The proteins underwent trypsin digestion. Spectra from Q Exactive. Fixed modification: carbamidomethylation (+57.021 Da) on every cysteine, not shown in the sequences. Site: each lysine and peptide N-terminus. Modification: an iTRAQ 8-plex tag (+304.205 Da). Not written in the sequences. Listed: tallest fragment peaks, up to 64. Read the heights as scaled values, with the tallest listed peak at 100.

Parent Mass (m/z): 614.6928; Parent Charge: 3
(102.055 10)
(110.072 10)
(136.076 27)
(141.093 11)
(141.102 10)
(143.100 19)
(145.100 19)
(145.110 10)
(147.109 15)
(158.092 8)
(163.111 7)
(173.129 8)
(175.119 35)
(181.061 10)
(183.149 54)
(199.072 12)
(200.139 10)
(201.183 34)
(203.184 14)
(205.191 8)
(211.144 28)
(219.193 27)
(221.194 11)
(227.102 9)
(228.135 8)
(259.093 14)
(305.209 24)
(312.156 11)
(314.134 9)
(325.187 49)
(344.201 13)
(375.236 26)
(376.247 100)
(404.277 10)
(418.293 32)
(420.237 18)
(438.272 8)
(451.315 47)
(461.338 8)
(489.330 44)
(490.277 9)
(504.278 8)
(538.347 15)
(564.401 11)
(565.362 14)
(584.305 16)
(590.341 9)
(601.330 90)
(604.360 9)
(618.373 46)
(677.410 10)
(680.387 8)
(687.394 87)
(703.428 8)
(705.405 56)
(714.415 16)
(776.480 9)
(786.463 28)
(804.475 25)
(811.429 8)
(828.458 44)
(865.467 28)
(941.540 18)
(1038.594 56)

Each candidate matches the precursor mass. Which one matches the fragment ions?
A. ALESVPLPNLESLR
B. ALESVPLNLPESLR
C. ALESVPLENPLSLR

Answer: B
Count the b and y ions that match: 11 for A, 13 for B and 10 for C.

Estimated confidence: high, 99%
Interpreted peaks:
m/z 376.247: b1
m/z 601.330: y5
m/z 687.394: b4-H2O
m/z 705.405: b4
m/z 1038.594: y9
m/z 183.149: internal-PL-CO
m/z 325.187: internal-PLN
m/z 618.373: b3
m/z 489.330: b2
m/z 828.458: y7
m/z 175.119: y1
m/z 211.144: internal-PL
m/z 786.463: b5-H2O
m/z 375.236: y3
m/z 804.475: b5
m/z 941.540: y8
m/z 714.415: y6
m/z 584.305: y5-NH3
m/z 677.410: a4
m/z 102.055: immonium E
m/z 200.139: internal-LN-CO
m/z 776.480: a5
m/z 227.102: internal-PE
m/z 314.134: internal-PES
m/z 158.092: y1-NH3
m/z 811.429: y7-NH3
m/z 438.272: internal-PLNL
m/z 228.135: internal-LN
m/z 504.278: y4
m/z 461.338: a2